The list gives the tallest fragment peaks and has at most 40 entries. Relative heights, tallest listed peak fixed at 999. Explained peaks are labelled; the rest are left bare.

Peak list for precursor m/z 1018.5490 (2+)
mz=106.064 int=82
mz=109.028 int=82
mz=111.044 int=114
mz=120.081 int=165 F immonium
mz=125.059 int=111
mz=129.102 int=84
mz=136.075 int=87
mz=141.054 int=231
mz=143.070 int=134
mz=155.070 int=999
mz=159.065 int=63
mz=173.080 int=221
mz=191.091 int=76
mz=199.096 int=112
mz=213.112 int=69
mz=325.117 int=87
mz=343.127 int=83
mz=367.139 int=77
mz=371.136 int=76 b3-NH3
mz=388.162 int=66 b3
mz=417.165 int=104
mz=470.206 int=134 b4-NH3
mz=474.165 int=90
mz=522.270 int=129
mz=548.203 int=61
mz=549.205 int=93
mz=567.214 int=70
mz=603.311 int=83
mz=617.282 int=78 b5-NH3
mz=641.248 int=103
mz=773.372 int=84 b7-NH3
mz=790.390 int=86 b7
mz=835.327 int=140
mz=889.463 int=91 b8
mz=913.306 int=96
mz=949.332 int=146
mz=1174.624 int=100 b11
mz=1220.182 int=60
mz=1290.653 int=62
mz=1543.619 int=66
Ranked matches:
1. QQMVFGVVTAIDLLNFVAA, probability 60%

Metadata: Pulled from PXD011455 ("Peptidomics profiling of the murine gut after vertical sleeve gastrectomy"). The material is from Mus musculus. Experimental condition: extract: 80% acetonitrile supernatant, HLB solid phase extraction, reduced and alkylated peptides. Protease treatment was omitted before the peptides were measured. The peptides were measured on Q Exactive.